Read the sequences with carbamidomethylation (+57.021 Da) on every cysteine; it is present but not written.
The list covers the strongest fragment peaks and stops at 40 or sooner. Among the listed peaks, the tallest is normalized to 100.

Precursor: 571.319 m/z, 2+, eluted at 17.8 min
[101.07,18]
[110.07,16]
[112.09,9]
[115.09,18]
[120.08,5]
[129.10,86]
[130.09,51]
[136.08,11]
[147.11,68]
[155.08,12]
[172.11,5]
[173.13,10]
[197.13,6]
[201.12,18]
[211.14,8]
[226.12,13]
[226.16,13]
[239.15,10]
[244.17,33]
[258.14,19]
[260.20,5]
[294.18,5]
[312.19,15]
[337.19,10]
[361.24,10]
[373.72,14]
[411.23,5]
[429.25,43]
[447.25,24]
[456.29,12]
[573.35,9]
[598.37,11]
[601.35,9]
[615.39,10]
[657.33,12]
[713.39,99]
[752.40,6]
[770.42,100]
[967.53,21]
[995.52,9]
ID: LSVRAADGPQK
Posterior probability: 0.99
Runners-up: none close
Modifications: none
Molecular formula: C48H84N16O16
Calculated monoisotopic mass: 1140.6251 Da
Bonds covered: 6 of 10
Observed mass: 1140.623 Da
Order not shown by the fragments: L1-S2, V3-R4, P9-Q10
Marked peaks: 147.11 is y1, 429.25 is y4, 201.12 is b2, 456.29 is b4, 598.37 is b6, 713.39 is b7, 770.42 is b8, 995.52 is b10, 129.10 is y1-H2O, 130.09 is y1-NH3, 258.14 is y2-NH3, 411.23 is y4-H2O, 752.40 is b8-H2O, 173.13 is a2, 967.53 is a10, 155.08 is GP internal, 226.12 is PQ internal, 101.07 is immonium Q, 112.09 is immonium R-NH3

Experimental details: The biological material was derived from Mus musculus. Sample conditions: fraction: SAX fraction pH 11. The protease used was trypsin. Fragmentation was carried out by HCD.